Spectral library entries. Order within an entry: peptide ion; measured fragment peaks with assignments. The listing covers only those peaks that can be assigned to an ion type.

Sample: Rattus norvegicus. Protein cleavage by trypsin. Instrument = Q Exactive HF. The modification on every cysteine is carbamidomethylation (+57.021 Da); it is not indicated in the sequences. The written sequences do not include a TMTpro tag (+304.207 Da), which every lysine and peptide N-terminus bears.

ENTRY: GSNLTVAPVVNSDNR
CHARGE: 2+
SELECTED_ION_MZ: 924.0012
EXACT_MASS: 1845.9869
mass|Relative intensity|Ion
175.119|0.044|y1
272.135|0.029|y2-NH3
289.162|0.194|y2
305.214|0.035|tag ion
362.236|0.028|b1
449.268|0.022|b2
491.220|0.012|y4
563.311|0.056|b3
588.236|0.015|y5-NH3
605.263|0.024|y5
648.400|0.034|a4
676.394|0.064|b4
704.332|0.022|y6
759.431|0.027|b5-H2O
777.442|0.085|b5
848.516|0.014|a6
858.499|0.043|b6-H2O
876.510|0.103|b6
883.427|0.027|y8-NH3
900.453|0.150|y8
947.548|0.152|b7
954.467|0.014|y9-NH3
971.490|0.125|y9
1070.559|0.059|y10
1143.669|0.017|b9
1171.606|0.094|y11
1284.691|0.041|y12
1381.709|0.015|y13-NH3
1398.731|0.038|y13
1485.766|0.032|y14
1558.839|0.017|b13
1846.990|1.000|parent
Assignment confidence: high

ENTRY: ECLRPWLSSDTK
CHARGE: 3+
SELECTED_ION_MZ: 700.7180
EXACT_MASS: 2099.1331
mass|Relative intensity|Ion
305.214|0.052|tag ion
434.257|0.049|b1
451.320|0.095|y1
552.367|0.116|y2
594.287|0.052|b2
667.395|0.025|y3
754.427|0.035|y4
841.458|0.095|y5
846.446|0.122|b4-NH3
863.472|0.081|b4
943.498|0.024|b5-NH3
954.546|0.034|y6
1129.577|0.035|b6-NH3
1231.694|0.028|a7
1237.674|0.084|y8
1259.688|0.026|b7
1548.779|0.337|b10
1649.828|0.025|b11
2100.139|1.000|parent
Assignment confidence: high

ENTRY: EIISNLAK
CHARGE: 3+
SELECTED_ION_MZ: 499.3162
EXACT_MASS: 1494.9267
mass|Relative intensity|Ion
202.082|0.106|int SN
305.215|0.183|tag ion
406.262|0.047|a1
434.257|0.506|b1
451.320|0.820|y1
519.346|0.100|a2
522.357|0.940|y2
529.333|0.034|b2-H2O
547.341|1.000|b2
632.430|0.085|a3
635.441|0.099|y3
660.425|0.409|b3
729.447|0.324|b4-H2O
747.457|0.252|b4
819.490|0.035|y5-NH3
833.505|0.077|a5
836.521|0.038|y5
843.489|0.122|b5-H2O
861.501|0.451|b5
957.549|0.086|b6-NH3
Assignment confidence: high

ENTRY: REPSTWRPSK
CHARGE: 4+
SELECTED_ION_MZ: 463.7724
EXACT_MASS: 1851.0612
mass|Relative intensity|Ion
112.087|0.030|immonium R-NH3
159.092|0.053|immonium W
231.161|0.044|b1++
305.214|0.071|tag ion
451.320|0.061|y1
538.352|0.078|y2
562.363|0.135|a2
573.332|0.063|b2-NH3
590.358|0.085|b2
635.404|0.132|y3
875.490|0.046|b5
977.586|0.044|y5
1078.634|0.036|y6
1165.666|0.085|y7
1200.644|0.101|b7-NH3
1217.670|0.071|b7
1262.717|0.195|y8
1391.762|0.036|y9
1401.754|0.026|b9
1852.067|1.000|parent
Assignment confidence: high

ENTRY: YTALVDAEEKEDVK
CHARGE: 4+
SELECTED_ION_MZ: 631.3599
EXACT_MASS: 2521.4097
mass|Relative intensity|Ion
159.076|0.046|int DA-CO
187.071|0.051|int DA
201.087|0.045|int AE
215.103|0.067|int VD
305.215|0.169|tag ion
328.187|0.057|int LVD
440.283|0.075|a1
451.320|0.490|y1
468.278|0.099|b1
550.388|0.226|y2
551.315|0.065|b2-H2O
562.352|0.089|int EK
569.326|0.161|b2
612.369|0.058|a3
622.351|0.135|b3-H2O
640.363|0.964|b3
665.415|0.144|y3
673.384|0.047|int EEK-H2O
677.378|0.065|int KED
691.395|0.074|int EEK
725.453|0.064|a4
753.447|1.000|b4
794.458|0.140|y4
806.421|0.079|int EKED
852.515|0.198|b5
967.543|0.200|b6
1226.760|0.188|y5
1337.792|0.047|y6-H2O
1355.806|0.178|y6
1484.847|0.119|y7
1555.884|0.137|y8
1652.897|0.047|y9-H2O
1670.909|0.260|y9
1769.979|0.065|y10
Assignment confidence: high